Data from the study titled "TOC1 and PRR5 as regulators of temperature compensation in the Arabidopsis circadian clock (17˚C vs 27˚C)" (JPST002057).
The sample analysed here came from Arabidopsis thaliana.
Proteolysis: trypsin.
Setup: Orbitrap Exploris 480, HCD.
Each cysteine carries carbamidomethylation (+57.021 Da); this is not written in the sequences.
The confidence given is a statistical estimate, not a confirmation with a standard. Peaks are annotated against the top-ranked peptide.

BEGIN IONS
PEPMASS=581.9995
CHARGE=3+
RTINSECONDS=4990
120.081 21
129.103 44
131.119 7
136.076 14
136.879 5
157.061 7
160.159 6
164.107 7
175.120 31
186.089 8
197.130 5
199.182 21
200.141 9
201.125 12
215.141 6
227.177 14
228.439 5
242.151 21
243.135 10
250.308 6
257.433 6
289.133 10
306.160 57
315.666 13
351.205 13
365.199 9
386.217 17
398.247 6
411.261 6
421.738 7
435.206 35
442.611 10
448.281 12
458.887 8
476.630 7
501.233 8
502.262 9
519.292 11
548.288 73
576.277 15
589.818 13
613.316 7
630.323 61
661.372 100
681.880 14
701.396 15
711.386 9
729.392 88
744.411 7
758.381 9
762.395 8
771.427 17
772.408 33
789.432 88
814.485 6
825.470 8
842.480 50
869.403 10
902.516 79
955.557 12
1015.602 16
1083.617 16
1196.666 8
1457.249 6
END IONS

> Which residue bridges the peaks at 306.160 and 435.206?
The gap is 129.046, which matches glutamate (E), residue mass 129.043.

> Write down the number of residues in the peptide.
16 residues long.

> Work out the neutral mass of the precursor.
The expression (m/z − 1.00728) × 3 evaluates to 1742.977 Da.

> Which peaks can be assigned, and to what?
175.120 y1; 306.160 y2; 435.206 y3; 548.288 y4; 661.372 y5; 789.432 y6; 902.516 y7; 1015.602 y8; 744.411 y13 2+; 200.141 b2; 502.262 b6; 630.323 b7; 315.666 b7 2+; 729.392 b8; 365.199 b8 2+; 842.480 b9; 421.738 b9 2+; 955.557 b10; 1083.617 b11; 289.133 y2-NH3; 771.427 y6-H2O; 772.408 y6-NH3; 386.217 y6-H2O 2+; 711.386 b8-H2O; 701.396 a8; 814.485 a9; 186.089 int GQ; 199.182 int LL-CO; 215.141 int LE-CO; 227.177 int LL; 242.151 int LQ; 243.135 int LE

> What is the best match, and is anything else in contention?
1) AKGSTGQVLLQLLEMR (prob. 99%)

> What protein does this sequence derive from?
Small ribosomal subunit protein uS4c (rps4, P56799), residues 75 to 90.

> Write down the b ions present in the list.
b2, b6, b7, b8, b9, b10 and b11.